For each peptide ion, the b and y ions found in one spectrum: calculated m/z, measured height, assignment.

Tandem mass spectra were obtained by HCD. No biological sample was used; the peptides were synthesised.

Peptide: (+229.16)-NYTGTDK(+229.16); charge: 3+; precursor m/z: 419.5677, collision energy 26
376.276 [380] y1,
491.303 [460] y2,
507.276 [1000] b2,
592.350 [250] y3,
608.324 [40] b3,
649.372 [400] y4,
750.419 [70] y5

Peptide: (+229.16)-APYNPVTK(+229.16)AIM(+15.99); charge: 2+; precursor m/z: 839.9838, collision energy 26
301.207 [130] b1,
561.323 [10] b3,
665.400 [30] b8 2+,
675.366 [50] b4,
689.884 [60] y10 2+,
700.919 [70] b9 2+,
757.461 [160] b10 2+,
808.480 [1000] y5,
871.488 [10] b6,
1004.601 [30] y7,
1378.760 [60] y10

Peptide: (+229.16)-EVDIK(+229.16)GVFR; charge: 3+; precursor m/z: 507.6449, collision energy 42
175.119 [730] y1,
322.187 [70] y2,
359.213 [370] b1,
418.271 [50] y5 2+,
421.256 [40] y3,
458.281 [160] b2,
474.813 [850] y6 2+,
478.277 [160] y4,
522.329 [270] b5 2+,
532.327 [100] y7 2+,
550.839 [780] b6 2+,
573.308 [1000] b3,
581.861 [270] y8 2+,
600.374 [220] b7 2+,
686.392 [110] b4,
835.535 [30] y5,
948.619 [10] y6,
1063.646 [20] y7,
1162.715 [20] y8

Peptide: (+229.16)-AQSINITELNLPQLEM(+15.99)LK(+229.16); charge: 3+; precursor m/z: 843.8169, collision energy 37
376.276 [782] y1,
429.266 [207] b2,
439.765 [11] y5 2+,
489.360 [333] y2,
516.298 [264] b3,
552.320 [333] y7 2+,
608.862 [23] y8 2+,
629.382 [494] b4,
636.395 [207] y3,
743.425 [1000] b5,
765.438 [218] y4,
837.471 [23] y12 2+,
856.509 [506] b6,
878.522 [230] y5,
957.557 [241] b7,
1006.580 [46] y6,
1007.576 [23] y15 2+,
1086.599 [494] b8,
1103.633 [552] y7,
1199.683 [149] b9,
1216.717 [23] y8,
1313.726 [264] b10,
1330.760 [46] y9,
1426.810 [92] b11

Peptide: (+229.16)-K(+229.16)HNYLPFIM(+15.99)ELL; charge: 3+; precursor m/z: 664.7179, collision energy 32
132.102 [40] y1,
245.186 [80] y2,
419.769 [20] b3 2+,
501.300 [100] b4 2+,
557.842 [570] b5 2+,
587.428 [10] b1,
606.369 [90] b6 2+,
679.903 [1000] b7 2+,
736.445 [660] b8 2+,
809.963 [160] b9 2+,
874.484 [210] b10 2+,
1001.593 [20] b4,
1114.677 [70] b5

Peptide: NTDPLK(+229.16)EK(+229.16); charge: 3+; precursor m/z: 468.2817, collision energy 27
216.098 [190] b2,
331.125 [40] b3,
376.276 [140] y1,
431.792 [150] y3 2+,
488.334 [60] y4 2+,
505.318 [110] y2,
536.860 [1000] y5 2+,
594.374 [450] y6 2+

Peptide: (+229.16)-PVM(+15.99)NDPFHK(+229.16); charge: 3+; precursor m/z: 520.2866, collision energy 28
257.171 [460] y2 2+,
330.705 [80] y3 2+,
376.276 [230] y1,
379.232 [1000] y4 2+,
426.291 [60] b2,
436.745 [30] y5 2+,
493.766 [10] y6 2+,
513.335 [320] y2,
573.327 [40] b3,
592.292 [40] b8 2+,
660.403 [50] y3,
687.370 [10] b4,
757.456 [60] y4,
802.397 [280] b5,
1046.518 [40] b7

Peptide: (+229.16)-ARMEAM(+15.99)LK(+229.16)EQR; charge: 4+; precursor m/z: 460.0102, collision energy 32
175.119 [265] y1,
229.158 [162] b2 2+,
294.678 [15] b3 2+,
301.207 [29] b1,
303.178 [1000] y2,
359.199 [235] b4 2+,
394.718 [103] b5 2+,
395.243 [118] y4 2+,
432.220 [44] y3,
451.785 [235] y5 2+,
468.236 [323] b6 2+,
469.273 [191] b8 3+,
512.288 [706] b9 3+,
512.944 [147] y10 3+,
525.302 [88] y6 2+,
554.974 [206] b10 3+,
560.821 [147] y7 2+,
625.342 [59] y8 2+,
690.862 [59] y9 2+

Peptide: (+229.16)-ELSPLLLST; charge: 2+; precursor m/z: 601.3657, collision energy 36
120.066 [40] y1,
207.098 [70] y2,
359.213 [50] b1,
472.297 [80] b2,
559.329 [340] b3,
656.382 [20] b4,
769.466 [1000] b5,
882.550 [560] b6,
995.634 [60] b7

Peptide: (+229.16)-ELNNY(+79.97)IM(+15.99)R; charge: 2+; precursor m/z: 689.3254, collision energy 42
175.119 [1000] y1,
322.154 [10] y2,
359.213 [840] b1,
472.297 [290] b2,
586.340 [360] b3,
700.383 [620] b4,
943.412 [180] b5,
1056.496 [40] b6

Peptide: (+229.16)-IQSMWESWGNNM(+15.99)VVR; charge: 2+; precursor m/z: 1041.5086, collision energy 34
175.119 [500] y1,
274.187 [120] y2,
343.254 [1000] b1,
373.256 [110] y3,
471.313 [590] b2,
520.291 [30] y4,
558.345 [430] b3,
634.334 [30] y5,
689.385 [570] b4,
748.377 [30] y6,
805.398 [70] y7,
875.465 [310] b5,
991.478 [60] y8,
1004.507 [470] b6,
1078.510 [90] y9,
1091.539 [210] b7,
1207.552 [40] y10,
1277.619 [60] b8,
1334.640 [40] b9,
1393.632 [50] y11